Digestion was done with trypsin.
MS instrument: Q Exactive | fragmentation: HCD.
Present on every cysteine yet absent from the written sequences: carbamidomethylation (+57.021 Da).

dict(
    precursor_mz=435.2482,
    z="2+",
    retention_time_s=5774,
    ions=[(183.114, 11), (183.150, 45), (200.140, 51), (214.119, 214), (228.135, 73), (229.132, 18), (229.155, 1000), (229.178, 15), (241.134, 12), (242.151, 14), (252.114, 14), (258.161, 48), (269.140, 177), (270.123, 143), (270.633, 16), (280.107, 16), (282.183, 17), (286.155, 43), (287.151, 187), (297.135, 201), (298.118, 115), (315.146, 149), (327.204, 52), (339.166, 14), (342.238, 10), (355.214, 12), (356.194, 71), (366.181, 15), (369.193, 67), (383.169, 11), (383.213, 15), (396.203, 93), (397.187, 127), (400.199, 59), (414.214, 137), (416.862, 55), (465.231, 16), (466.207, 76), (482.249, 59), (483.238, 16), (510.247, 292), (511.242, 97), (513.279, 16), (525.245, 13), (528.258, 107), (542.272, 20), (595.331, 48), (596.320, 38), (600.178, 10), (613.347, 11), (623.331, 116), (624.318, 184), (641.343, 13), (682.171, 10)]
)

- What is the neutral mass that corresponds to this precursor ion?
  M = (m/z − 1.00728) × 2 = 868.482 Da.

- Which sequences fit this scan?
  QWVNLPL
Match probability: 0.85
Other candidates: something else - 0.15

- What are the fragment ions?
  internal NL-CO = 200.140, internal VN = 214.119, internal NL = 228.135, y2 = 229.155, internal WV-CO = 258.161, internal WV = 286.155, a2 = 287.151, b2-H2O = 297.135, b2-NH3 = 298.118, b2 = 315.146, internal VNL = 327.204, y3 = 342.238, b3-H2O = 396.203, b3-NH3 = 397.187, internal WVN = 400.199, b3 = 414.214, b4-H2O = 510.247, internal WVNL = 513.279, b4 = 528.258, a5 = 613.347, b5-H2O = 623.331, b5-NH3 = 624.318, b5 = 641.343

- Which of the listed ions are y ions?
  y2 and y3.

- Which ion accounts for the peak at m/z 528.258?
  The ion at m/z 528.258 is b4, corresponding to the first 4 residues (QWVN), charge 1+.